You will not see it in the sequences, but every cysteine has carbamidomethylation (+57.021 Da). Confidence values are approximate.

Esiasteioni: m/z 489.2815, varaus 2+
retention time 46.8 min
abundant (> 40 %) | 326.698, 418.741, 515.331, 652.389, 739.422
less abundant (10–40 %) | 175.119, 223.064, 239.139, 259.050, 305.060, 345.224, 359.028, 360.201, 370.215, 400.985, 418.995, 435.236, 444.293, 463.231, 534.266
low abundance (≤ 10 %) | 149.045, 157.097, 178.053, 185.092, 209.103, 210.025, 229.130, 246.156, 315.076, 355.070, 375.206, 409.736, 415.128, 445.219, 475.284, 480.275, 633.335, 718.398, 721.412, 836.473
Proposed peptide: (+27.99)-IPSHAVVAR
Chance of being right: 0.90
Elemental formula: C43H72N14O12 | Calculated mass: 976.5454 Da | Intensity explained: 78% | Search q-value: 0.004 | Protein: Serotransferrin (Tf, Q921I1) | Taxon: Mus musculus | Precursor neutral mass: 976.548 Da | Residues the ladder does not order: none
Peak labels: int. PS-CO at 157.10; y1 at 175.12; int. PS at 185.09; int. HA at 209.10; y2-NH3 at 229.13; b2 at 239.14; y2 at 246.16; y6++ at 326.70; y3 at 345.22; y7++ at 370.22; y8-H2O++ at 409.74; y8++ at 418.74; a4 at 435.24; y4 at 444.29; b4-H2O at 445.22; b4 at 463.23; precursor-H2O++ at 480.28; y5 at 515.33; b5 at 534.27; b6 at 633.34; y6 at 652.39; y7-H2O at 721.41; y7 at 739.42; y8 at 836.47

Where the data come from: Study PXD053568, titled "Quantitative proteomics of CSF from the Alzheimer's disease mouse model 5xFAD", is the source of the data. Sample organism: Mus musculus. Sample details: material: cerebrospinal fluid. Proteins were digested with trypsin. Spectra were recorded on Q Exactive HF using HCD fragmentation.